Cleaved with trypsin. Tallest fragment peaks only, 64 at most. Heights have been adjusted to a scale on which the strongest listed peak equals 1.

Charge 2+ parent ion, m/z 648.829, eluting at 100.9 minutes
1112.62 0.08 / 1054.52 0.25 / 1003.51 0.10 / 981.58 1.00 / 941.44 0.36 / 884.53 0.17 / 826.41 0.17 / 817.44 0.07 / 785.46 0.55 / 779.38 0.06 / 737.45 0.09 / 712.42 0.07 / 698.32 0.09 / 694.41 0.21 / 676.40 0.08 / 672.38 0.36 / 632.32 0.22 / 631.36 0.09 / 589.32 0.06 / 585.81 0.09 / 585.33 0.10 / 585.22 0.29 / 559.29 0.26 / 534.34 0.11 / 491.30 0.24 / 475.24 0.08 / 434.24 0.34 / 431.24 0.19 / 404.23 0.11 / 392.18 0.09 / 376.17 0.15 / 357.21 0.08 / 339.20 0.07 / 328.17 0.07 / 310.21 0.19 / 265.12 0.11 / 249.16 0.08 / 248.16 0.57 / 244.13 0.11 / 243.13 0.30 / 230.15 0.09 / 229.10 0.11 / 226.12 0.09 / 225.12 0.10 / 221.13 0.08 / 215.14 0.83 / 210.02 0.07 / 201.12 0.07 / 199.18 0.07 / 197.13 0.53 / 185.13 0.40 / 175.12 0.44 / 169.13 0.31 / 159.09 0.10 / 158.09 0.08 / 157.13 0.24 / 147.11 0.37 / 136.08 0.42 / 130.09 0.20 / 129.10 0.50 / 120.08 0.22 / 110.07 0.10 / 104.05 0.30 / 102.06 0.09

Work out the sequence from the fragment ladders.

Charge 2+ and m/z 648.829 put the neutral mass of the precursor at 1295.643 Da.

y fragments, read from the C-terminus, starting with one water and one proton (19.018):
y1 147.11: +128.09 = K
y2 248.16: +101.05 = T
y3 434.24: +186.08 = W
y? 698.32: +264.08 = an unresolved gap
y? 826.41: +128.09 = K
y? 941.44: +115.03 = D
y? 1054.52: +113.08 = L/I
Difference between MH+ and the last y ion: 242.13 = a mass that would fit E + L/I, or K + N

The b ladder begins at 1.007 (a proton) and is read from the N-terminus:
b2 243.13: +242.12 = a mass that would fit E + L/I, or K + N
b? 712.42: +469.29 = an unresolved gap

Between the cleavages of b 712.42 and y 698.32, by the precursor mass: 113.08 = L/I
Between the cleavages of b 712.42 and y 434.24, by the precursor mass: 151.00 = C(+47.98)

Combined: {242.12}LDKLC(+47.98)WTK. These steps give only the mass of each gap. Any L could be I.

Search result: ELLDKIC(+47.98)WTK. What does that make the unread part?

EL accounts for the 242.12 gap (calc. 242.127).
The whole peptide comes to 1295.643 Da, against 1295.643 measured.

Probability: 0.90
Fragment ions:
a2	215.14
y2	248.16
y1-H2O	129.10
y1	147.11
y7	941.44
y3	434.24
b2	243.13
y8	1054.52
b6-H2O	694.41
y1-NH3	130.09
y6	826.41
immonium W	159.09
b2-H2O	225.12
y5	698.32
y2-H2O	230.15
a1	102.06
int. LDK	357.21
b6	712.42